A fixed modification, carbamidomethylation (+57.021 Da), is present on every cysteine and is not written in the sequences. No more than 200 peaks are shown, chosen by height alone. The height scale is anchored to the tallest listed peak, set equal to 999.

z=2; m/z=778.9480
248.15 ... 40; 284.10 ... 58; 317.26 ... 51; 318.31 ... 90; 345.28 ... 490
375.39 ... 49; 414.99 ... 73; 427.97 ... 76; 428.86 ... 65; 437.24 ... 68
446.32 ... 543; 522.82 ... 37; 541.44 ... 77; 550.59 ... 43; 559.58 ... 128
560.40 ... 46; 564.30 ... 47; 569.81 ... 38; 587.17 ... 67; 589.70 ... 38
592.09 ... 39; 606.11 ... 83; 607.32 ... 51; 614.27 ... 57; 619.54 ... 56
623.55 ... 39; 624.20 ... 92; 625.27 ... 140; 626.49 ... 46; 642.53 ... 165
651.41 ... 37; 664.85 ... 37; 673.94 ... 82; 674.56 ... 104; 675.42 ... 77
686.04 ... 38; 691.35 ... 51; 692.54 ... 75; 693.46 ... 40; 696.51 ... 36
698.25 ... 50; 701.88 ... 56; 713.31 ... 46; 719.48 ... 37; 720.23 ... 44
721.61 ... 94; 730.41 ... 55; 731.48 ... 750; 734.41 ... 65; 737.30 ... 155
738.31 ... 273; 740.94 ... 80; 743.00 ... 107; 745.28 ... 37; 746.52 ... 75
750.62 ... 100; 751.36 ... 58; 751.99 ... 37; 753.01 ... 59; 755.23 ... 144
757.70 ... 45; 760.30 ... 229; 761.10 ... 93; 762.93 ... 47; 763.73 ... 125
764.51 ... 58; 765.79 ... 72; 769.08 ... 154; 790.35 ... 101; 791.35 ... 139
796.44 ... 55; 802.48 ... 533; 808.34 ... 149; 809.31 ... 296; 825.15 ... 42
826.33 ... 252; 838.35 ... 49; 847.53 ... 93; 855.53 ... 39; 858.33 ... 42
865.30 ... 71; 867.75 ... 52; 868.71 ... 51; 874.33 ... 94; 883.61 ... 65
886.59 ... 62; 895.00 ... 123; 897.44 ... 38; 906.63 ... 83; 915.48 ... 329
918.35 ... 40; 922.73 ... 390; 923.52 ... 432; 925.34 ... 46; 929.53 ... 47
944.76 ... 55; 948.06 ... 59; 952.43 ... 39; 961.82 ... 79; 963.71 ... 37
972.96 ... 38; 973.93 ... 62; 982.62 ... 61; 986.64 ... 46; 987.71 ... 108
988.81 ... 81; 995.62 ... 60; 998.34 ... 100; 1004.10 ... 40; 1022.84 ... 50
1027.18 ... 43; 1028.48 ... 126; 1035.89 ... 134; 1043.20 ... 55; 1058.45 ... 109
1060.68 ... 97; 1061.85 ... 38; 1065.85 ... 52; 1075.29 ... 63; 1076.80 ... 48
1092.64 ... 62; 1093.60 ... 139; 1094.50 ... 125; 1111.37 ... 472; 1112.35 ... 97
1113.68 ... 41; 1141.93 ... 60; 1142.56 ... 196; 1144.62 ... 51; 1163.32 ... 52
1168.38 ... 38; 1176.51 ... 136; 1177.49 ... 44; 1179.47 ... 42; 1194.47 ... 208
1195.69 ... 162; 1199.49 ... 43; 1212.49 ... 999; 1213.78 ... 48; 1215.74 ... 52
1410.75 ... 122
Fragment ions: 248.15 (y2 +TK), 345.28 (y3 +P), 446.32 (y4 +T), 674.56 (y6 +DL), 731.48 (y7 +G), 802.48 (y8 +A), 915.48 (y9 +L), 1028.48 (y10 +L), 1142.56 (y11 +N), 642.53 (b6), 826.33 (b8 +LA), 883.61 (b9 +G), 998.34 (b10 +D), 1111.37 (b11 +L), 1212.49 (b12 +T), 1410.75 (b14 +PT), 713.31 (y7-H2O), 897.44 (y9-H2O), 284.10 (b3-H2O), 624.20 (b6-H2O), 625.27 (b6-NH3), 737.30 (b7-H2O), 738.31 (b7-NH3), 808.34 (b8-H2O), 809.31 (b8-NH3), 1093.60 (b11-H2O), 614.27 (a6), 1112.35 (b11 iso1)
Hits:
  STLLNLLAGDLTPTK | 99%
Modified residues: none
Calculated monoisotopic mass: 1555.8821 Da
Bond coverage: 11 of 14
Neutral mass: 1555.881 Da

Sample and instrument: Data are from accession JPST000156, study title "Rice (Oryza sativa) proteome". In terms of species, the sample is from Oryza sativa. Sample conditions: material: undifferentiated cultured cells; extract: tryptic digest. Digest: trypsin. For these measurements the instrument was LTQ Orbitrap. The fragment scans are low resolution (about ±0.5 m/z).